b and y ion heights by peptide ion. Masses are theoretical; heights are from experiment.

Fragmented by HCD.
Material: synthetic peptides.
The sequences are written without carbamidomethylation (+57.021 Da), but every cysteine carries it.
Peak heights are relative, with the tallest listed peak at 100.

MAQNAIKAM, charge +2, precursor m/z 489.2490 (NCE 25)
150.06 100 y1
203.08 44 b2
221.10 47 y2
331.14 31 b3
349.19 86 y3
379.20 45 b7^2+
388.21 42 y7^2+
414.72 12 b8^2+
423.73 10 y8^2+
462.27 44 y4
516.22 29 b5
533.31 25 y5
629.31 26 b6
647.35 87 y6
757.40 23 b7
775.41 71 y7
828.44 42 b8
846.45 50 y8

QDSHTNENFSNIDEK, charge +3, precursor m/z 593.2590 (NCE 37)
147.11 45 y1
244.09 12 b2
276.16 74 y2
391.18 77 y3
468.18 5 b4
504.27 31 y4
569.23 20 b5
618.31 43 y5
683.27 7 b6
705.34 100 y6
812.32 13 b7
852.41 30 y7
926.36 13 b8
966.45 13 y8

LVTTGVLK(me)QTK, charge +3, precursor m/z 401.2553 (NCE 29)
147.11 9 y1
213.16 16 b2
248.16 4 y2
316.21 2 y5^2+
365.74 1 y6^2+
376.22 4 y3
394.26 25 y7^2+
444.78 37 y8^2+
495.30 100 y9^2+
518.33 10 y4
544.84 23 y10^2+
631.41 25 y5
730.48 5 y6
787.50 50 y7
888.55 18 y8
989.60 4 y9